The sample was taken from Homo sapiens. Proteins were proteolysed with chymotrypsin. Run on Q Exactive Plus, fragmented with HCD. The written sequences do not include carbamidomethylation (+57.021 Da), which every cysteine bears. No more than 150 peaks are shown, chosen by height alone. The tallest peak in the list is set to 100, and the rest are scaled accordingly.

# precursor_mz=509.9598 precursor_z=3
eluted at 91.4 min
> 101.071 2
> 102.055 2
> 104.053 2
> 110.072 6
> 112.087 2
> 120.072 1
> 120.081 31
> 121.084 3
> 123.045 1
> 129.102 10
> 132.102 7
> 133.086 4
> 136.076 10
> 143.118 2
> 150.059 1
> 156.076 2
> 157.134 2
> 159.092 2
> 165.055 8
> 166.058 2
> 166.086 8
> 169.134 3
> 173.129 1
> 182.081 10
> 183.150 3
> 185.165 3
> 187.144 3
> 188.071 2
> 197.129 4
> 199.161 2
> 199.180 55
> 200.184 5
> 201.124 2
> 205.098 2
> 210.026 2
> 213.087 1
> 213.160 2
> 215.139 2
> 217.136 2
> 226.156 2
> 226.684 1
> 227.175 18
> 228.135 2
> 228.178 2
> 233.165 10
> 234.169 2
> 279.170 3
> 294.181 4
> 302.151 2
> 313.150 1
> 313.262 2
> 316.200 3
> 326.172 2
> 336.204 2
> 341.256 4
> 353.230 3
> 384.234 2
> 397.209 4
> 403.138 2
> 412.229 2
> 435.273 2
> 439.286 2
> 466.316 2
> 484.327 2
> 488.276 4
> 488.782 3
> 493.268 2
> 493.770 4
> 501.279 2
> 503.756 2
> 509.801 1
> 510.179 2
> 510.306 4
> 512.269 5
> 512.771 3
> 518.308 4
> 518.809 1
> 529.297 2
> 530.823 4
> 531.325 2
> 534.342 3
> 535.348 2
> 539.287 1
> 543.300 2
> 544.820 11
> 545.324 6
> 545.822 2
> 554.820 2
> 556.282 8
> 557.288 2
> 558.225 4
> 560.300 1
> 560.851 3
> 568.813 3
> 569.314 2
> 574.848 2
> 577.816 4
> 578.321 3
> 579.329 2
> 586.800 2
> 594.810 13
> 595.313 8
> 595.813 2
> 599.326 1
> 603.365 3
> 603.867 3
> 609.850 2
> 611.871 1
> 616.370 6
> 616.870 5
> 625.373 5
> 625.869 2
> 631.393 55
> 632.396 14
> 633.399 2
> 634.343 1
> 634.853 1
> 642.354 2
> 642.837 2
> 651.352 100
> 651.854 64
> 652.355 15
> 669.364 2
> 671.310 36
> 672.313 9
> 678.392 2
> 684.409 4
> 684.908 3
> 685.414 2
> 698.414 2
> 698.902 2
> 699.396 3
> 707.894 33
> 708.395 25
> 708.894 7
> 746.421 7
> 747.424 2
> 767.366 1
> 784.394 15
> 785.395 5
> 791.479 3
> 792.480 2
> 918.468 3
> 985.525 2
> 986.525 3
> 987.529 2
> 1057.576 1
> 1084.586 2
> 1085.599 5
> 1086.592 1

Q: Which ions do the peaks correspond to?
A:
166.086 → y1 +F
279.170 → y2 +I
435.273 → y3 +R
534.342 → y4 +V
631.393 → y5 +P
316.200 → y5^2
746.421 → y6 +D
918.468 → y8 +GD
594.810 → y10^2 +NR
651.352 → y11^2 +L
707.894 → y12^2 +L
227.175 → b2 +LL
642.837 → y11-NH3^2
199.180 → a2
169.134 → int PV-CO
197.129 → int PV
213.087 → int DP
228.135 → int LN
353.230 → int PVR
384.234 → int LNR
466.316 → int PVRI
112.087 → imm. R-NH3
120.081 → imm. F
121.084 → imm. F M+1
200.184 → a2 M+1
228.178 → b2 M+1
535.348 → y4 M+1
595.313 → y10^2 M+1
595.813 → y10^2 M+2
632.396 → y5 M+1
633.399 → y5 M+2
651.854 → y11^2 M+1
652.355 → y11^2 M+2
708.395 → y12^2 M+1
708.894 → y12^2 M+2
747.424 → y6 M+1

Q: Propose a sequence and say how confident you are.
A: LLLNRGDDPVRIF
Reliability: 0.99

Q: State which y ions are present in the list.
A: y1, y2, y3, y4, y5, y6, y8, y10, y11 and y12.

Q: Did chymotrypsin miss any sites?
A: The chain stayed uncut after L1, L2 and L3, which makes 3.